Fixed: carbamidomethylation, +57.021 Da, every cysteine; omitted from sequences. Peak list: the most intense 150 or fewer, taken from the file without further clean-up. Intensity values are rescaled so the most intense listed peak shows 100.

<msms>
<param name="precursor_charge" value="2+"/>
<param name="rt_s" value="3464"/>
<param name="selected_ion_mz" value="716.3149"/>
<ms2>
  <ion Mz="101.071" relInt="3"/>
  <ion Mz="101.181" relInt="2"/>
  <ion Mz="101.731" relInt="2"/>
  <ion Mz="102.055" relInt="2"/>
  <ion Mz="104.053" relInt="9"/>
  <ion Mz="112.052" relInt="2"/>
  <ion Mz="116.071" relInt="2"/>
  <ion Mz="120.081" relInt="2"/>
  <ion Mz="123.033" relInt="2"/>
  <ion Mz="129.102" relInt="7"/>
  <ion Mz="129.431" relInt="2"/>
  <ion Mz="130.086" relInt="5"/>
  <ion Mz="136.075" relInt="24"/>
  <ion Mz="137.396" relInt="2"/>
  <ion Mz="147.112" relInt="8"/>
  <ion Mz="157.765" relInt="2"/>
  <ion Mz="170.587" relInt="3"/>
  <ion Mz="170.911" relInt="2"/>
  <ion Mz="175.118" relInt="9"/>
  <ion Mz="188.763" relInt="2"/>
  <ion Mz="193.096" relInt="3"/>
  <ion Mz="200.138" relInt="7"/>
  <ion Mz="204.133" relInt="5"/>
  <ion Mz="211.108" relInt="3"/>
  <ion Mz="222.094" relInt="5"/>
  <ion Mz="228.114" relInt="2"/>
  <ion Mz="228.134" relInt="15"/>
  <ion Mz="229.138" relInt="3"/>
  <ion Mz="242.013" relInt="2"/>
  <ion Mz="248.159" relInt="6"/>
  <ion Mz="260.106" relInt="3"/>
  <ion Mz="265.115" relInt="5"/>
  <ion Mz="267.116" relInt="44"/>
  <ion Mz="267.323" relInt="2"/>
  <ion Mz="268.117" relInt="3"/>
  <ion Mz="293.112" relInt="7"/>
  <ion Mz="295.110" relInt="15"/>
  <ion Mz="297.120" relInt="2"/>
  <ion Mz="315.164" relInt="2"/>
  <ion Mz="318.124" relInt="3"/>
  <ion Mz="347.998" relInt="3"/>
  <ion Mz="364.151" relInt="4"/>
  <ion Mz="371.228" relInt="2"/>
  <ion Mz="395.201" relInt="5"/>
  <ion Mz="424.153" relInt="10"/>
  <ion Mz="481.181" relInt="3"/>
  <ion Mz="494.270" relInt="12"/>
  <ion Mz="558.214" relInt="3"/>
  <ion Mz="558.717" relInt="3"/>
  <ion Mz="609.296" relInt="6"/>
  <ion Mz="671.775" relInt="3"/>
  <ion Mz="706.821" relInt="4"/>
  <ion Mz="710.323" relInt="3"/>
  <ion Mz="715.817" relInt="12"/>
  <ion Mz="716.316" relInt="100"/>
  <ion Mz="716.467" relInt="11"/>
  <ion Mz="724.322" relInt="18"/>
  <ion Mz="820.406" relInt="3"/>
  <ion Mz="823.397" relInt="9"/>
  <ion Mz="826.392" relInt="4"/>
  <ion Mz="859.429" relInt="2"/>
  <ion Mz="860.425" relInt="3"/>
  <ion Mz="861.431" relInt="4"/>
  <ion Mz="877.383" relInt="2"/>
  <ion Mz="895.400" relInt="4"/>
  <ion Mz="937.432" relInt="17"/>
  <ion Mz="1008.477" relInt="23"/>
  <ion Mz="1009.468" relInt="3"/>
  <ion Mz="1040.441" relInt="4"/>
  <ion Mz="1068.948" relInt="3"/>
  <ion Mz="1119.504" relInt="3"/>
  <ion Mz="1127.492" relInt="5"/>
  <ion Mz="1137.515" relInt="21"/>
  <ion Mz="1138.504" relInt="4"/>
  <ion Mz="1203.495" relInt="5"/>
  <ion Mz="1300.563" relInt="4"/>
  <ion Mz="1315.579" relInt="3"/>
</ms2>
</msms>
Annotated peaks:
175.118 → y1+
395.201 → y3+
494.270 → y4+
609.296 → y5+
724.322 → y6+
823.397 → y7+
937.432 → y8+
1008.477 → y9+
1137.515 → y10+
1300.563 → y11+
295.110 → b2+
424.153 → b3+
1119.504 → y10-H2O+
267.116 → a2+
716.316 → precursor++
265.115 → YE-CO internal
293.112 → YE internal
364.151 → YEA internal
102.055 → E immonium
104.053 → M immonium
136.075 → Y immonium
268.117 → a2+ isotope
ID: MYEANVDDVGYR 99%
Modified residues: none
Molecular formula: C61H90N16O22S
Calculated mass: 1430.6136 Da
Mass error: +1.1 ppm
Intensity explained: 63%
Protein's organism: Marchantia polymorpha
Neutral mass: 1430.615 Da

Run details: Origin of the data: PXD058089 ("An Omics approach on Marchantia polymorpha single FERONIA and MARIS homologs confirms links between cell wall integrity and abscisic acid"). The sample was prepared from Marchantia polymorpha. The sample: run type: fraction series; material: thallus with rhizoids; pooled conditions: Tak-1, Tak-2, Mpfer-1, Mpmri-1; extract: strong cation exchange fractionation; fraction: SCX fraction 6. Digestion was done with trypsin. Acquisition details: instrument Q Exactive Plus, fragmentation HCD.